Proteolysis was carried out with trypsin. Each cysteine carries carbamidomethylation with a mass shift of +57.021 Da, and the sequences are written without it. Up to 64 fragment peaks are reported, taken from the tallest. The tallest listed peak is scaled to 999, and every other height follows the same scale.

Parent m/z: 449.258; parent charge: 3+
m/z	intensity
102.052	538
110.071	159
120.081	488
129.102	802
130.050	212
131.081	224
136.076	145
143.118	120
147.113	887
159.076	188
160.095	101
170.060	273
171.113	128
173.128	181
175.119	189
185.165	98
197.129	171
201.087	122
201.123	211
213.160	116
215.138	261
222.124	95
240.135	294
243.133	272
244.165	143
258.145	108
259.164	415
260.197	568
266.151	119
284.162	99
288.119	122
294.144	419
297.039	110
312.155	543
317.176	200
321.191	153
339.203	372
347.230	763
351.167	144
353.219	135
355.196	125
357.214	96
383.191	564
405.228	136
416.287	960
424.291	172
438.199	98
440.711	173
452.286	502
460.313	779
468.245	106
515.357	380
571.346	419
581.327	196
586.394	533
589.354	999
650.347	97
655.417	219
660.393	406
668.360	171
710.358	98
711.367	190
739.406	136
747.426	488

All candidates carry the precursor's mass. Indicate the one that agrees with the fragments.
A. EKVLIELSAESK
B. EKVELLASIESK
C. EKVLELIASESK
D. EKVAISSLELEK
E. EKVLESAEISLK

E, i.e. EKVLESAEISLK. For the b and y ions, the match counts are 3 for A, 4 for B, 4 for C, 3 for D and 9 for E.

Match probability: 99%
Annotated peaks:
- y5, 589.354
- y1, 147.113
- y1-H2O, 129.102
- y4, 460.313
- y3, 347.230
- y2, 260.197
- b4-H2O, 452.286
- y7, 747.426
- y5-H2O, 571.346
- y6, 660.393
- b3-H2O, 339.203
- b2-H2O, 240.135
- b5-H2O, 581.327
- b6-H2O, 668.360
- b7-H2O, 739.406
- internal ESA, 288.119
- b2, 258.145
- b3, 357.214